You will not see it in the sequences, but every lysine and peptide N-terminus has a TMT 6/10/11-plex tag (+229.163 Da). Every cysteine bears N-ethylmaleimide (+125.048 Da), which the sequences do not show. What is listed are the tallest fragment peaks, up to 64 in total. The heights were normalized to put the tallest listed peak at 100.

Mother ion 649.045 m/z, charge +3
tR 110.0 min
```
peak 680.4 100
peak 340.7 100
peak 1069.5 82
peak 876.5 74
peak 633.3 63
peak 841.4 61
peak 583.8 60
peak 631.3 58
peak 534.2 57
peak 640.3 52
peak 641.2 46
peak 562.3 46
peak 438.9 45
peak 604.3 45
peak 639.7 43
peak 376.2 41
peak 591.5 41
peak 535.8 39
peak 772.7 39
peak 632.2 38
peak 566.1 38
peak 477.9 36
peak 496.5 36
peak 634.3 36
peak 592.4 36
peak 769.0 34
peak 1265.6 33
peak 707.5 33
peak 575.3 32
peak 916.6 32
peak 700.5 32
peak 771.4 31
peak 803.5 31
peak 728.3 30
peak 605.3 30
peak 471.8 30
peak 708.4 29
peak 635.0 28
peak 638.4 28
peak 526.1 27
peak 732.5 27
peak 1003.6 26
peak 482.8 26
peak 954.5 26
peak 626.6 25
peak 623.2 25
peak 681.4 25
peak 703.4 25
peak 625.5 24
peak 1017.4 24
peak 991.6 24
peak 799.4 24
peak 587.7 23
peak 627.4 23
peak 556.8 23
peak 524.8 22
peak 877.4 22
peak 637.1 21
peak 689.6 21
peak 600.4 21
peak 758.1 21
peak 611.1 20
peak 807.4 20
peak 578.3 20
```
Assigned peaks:
  680.4 y6
  340.7 y6^2+
  876.5 y8
  438.9 y8^2+
  991.6 y9
  496.5 y9^2+
  728.3 b4
  841.4 b5
  954.5 b6
  1069.5 b7
  583.8 b8^2+
  1265.6 b9
  633.3 b9^2+
  600.4 y11-H2O^2+
  681.4 y6 M+1
  877.4 y8 M+1
Call: VNGCLLDPVPPVLVR
P(correct): 90%
Also possible: -
Mods: only the fixed ones | Backbone bonds with an ion: 6 of 14 | Protein match: Serine/threonine-protein kinase SIK2 (Sik2, Q8CFH6) | Protein positions: 423-437 | Taxon: Mus musculus | Neutral mass: 1944.113 Da | Residues whose order the peaks leave open: V1-C4, P10-R15

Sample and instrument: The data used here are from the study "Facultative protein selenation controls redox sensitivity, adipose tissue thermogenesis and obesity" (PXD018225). Derived from Mus musculus. Cleaved with trypsin. The peptide ions were fragmented by CID; the mass spectrometer was LTQ Orbitrap Velos. MS2 resolution: low (0.5 m/z tolerance).